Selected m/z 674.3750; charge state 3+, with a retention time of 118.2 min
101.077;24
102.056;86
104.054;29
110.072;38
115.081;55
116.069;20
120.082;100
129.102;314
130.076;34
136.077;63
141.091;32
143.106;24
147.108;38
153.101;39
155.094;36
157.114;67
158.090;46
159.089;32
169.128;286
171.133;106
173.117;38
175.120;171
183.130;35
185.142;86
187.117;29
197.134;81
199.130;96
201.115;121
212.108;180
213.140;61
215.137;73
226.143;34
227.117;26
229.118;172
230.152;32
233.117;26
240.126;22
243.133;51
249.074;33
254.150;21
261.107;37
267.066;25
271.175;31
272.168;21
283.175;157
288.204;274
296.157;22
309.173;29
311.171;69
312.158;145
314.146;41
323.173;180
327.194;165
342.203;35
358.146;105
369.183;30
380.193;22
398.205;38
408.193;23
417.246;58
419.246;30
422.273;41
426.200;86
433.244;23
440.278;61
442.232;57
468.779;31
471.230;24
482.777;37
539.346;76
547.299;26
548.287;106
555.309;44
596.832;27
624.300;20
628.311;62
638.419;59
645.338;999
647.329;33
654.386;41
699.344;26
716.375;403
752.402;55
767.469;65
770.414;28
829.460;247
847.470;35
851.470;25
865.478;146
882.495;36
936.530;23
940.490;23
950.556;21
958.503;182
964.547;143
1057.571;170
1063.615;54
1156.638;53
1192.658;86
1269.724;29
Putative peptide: GGPVDPTKLVVELAPMEIR (prob. 0.99)
Modified residues: none; Precursor mass error: +0.2 ppm; Matched intensity: 59%; Cleavages seen: 14 of 18; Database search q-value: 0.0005; Protein match: Alpha-mannosidase (KY290_030217, A0ABQ7UR18); Position in protein: 990-1008; Organism: Solanum tuberosum; Observed mass: 2020.103 Da; Residues whose order the peaks leave open: G1-V4, P6-T7
Assigned peaks: 102.056: immonium E, 104.054: immonium M, 158.090: y1-17, 175.120: y1, 215.137: int(EL-28), 229.118: int(VE), 230.152: int(TK), 243.133: int(EL), 254.150: int(GPV), 271.175: y2-17, 283.175: a4, 288.204: y2, 311.171: b4, 312.158: int(PVD), 323.173: y5^2, 342.203: int(VEL), 358.146: int(PME), 398.205: a5, 417.246: y3, 426.200: b5, 433.244: b9^2, 442.232: int(DPTK), 471.230: int(PMEI), 482.777: b10^2, 548.287: y4, 596.832: b12^2, 624.300: b7, 628.311: y5-17, 645.338: y5, 699.344: y6-17, 716.375: y6, 829.460: y7, 847.470: b9-18, 865.478: b9, 940.490: y8-18, 958.503: y8, 964.547: b10, 1057.571: y9, 1063.615: b11, 1156.638: y10, 1192.658: b12, 1269.724: y11

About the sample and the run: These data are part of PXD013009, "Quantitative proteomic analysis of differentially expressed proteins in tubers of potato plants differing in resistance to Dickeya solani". organism=Solanum tuberosum. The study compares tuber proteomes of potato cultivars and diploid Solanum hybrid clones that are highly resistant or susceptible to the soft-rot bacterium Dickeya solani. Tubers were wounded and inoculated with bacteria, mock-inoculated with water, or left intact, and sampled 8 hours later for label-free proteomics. The sample: material: tuber tissue. Protein cleavage by trypsin. Acquisition instrument: Q Exactive.